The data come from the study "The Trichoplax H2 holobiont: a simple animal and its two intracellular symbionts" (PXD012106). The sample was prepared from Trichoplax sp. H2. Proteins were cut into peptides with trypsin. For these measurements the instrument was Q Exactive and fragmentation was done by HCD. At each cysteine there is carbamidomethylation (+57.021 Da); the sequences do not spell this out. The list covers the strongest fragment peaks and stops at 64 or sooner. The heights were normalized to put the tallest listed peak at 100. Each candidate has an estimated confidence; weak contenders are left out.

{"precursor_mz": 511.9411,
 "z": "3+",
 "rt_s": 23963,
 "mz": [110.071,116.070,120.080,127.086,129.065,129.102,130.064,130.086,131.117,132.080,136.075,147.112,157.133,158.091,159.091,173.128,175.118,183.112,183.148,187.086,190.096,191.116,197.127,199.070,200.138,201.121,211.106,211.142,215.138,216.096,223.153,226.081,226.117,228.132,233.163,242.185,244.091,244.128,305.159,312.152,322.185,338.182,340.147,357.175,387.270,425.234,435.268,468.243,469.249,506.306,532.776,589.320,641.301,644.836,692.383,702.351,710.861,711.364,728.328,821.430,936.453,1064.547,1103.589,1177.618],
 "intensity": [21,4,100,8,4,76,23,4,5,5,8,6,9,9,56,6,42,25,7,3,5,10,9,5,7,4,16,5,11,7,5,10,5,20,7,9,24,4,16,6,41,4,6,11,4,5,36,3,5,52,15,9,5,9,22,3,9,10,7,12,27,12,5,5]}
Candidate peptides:
  LNELKDEWAIFR: near certain, 99%
Modified residues: none
Monoisotopic mass: 1532.7987 Da
Explained intensity: 65%
Backbone bonds with an ion: 11 of 11
Protein match: AB hydrolase-1 domain-containing protein (TRIADDRAFT_55453, B3RUY0)
Protein positions: 30-41
Precursor neutral mass: 1532.801 Da
Residues whose order the peaks leave open: none
Peak identities: 120.08 = imm(F), 158.09 = y1-NH3, 159.09 = imm(W), 175.12 = y1, 200.14 = a2, 211.11 = b2-NH3, 216.10 = internal NE-CO, 226.08 = internal NE-H2O, 228.13 = b2, 242.19 = internal LK, 244.09 = internal NE, 244.13 = internal KD, 305.16 = y2-NH3, 322.19 = y2, 338.18 = y5-NH3^2, 340.15 = b3-NH3, 357.18 = b3, 435.27 = y3, 506.31 = y4, 532.78 = y8^2, 589.32 = y9^2, 644.84 = y10-H2O^2, 692.38 = y5, 702.35 = y11-NH3^2, 710.86 = y11^2, 711.36 = y11^2 M+1, 821.43 = y6, 936.45 = y7, 1064.55 = y8